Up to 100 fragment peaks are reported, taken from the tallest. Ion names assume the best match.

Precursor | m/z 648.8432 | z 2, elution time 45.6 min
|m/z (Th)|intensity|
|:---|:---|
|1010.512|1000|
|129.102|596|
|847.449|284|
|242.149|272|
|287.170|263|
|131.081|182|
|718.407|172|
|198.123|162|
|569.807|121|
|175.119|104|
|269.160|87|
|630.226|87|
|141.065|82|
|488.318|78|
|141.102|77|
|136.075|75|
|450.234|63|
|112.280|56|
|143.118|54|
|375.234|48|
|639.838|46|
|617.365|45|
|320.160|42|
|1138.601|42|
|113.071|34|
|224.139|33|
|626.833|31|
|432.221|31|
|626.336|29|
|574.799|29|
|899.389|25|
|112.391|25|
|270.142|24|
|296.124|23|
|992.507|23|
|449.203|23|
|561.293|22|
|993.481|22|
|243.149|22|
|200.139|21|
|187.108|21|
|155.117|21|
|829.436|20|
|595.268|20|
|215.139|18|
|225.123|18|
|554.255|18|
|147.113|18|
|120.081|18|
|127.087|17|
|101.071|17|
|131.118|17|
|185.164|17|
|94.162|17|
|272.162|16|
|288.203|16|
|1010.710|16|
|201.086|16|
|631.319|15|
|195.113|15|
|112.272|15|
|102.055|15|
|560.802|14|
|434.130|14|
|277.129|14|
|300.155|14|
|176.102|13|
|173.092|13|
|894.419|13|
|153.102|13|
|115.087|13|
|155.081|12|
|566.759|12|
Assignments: 1010.512 is y8, 847.449 is y7, 287.170 is b2, 131.081 is a1, 718.407 is y6, 569.807 is y9^2, 175.119 is y1, 269.160 is b2-H2O, 488.318 is y4, 136.075 is imm(Y), 450.234 is b3, 375.234 is y3, 639.838 is prec-H2O^2, 617.365 is y5, 1138.601 is y9, 432.221 is b3-H2O, 270.142 is b2-NH3, 992.507 is y8-H2O, 561.293 is y9-NH3^2, 993.481 is y8-NH3, 829.436 is y7-H2O, 288.203 is y2, 102.055 is imm(E), 560.802 is y9-H2O^2
Proposed peptides:
#1 (cam)-TKYETELSLR (80%)

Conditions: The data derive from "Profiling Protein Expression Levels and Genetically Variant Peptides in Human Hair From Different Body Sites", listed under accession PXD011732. In terms of species, the sample is from Homo sapiens. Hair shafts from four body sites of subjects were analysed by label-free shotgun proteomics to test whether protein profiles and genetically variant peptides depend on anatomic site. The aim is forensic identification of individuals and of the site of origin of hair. The protease here was trypsin. Spectra were recorded on Q Exactive using HCD fragmentation.